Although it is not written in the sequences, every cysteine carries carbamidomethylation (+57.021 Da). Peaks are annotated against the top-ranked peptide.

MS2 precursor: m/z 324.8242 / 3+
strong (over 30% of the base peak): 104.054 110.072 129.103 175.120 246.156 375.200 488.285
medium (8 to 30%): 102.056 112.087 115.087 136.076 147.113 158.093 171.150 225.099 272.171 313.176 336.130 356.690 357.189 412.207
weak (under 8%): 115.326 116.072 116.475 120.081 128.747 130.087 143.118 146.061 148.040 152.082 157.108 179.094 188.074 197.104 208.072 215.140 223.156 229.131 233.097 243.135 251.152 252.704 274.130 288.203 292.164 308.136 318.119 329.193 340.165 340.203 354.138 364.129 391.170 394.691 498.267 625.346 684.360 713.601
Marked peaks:
102.056,Imm-E
104.054,Imm-M
110.072,Imm-H
112.087,Imm-R-NH3
157.108,y1-H2O
158.093,y1-NH3
175.120,y1
197.104,int. SH-CO
215.140,int. LE-CO
223.156,int. HL-CO
225.099,int. SH
229.131,y2-NH3
233.097,a2
243.135,int. LE
246.156,y2
251.152,int. HL
313.176,y5^2
356.690,y6^2
357.189,y3-H2O
375.200,y3
412.207,y7-H2O^2
488.285,y4
625.346,y5
Best match: MESHLEAR
Est. probability: 0.99
Modified residues: none
Precursor error: +1.3 ppm
Matched intensity: 67%
Bonds covered: 6 of 7
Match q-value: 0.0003
Source protein: Malate synthase, glyoxysomal (acu-9, P28345)
Protein positions: 218-225

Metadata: The sample was taken from Neurospora crassa. Sample details: strain: FGSC 2489; genotype: wild type; medium: Vogel's salts, pre-grown on 2% sucrose; treatment: D-xylose; dose: 2 mM; time: 2 minute. The peptides result from digestion with trypsin. Measurements were performed with Q Exactive as the instrument.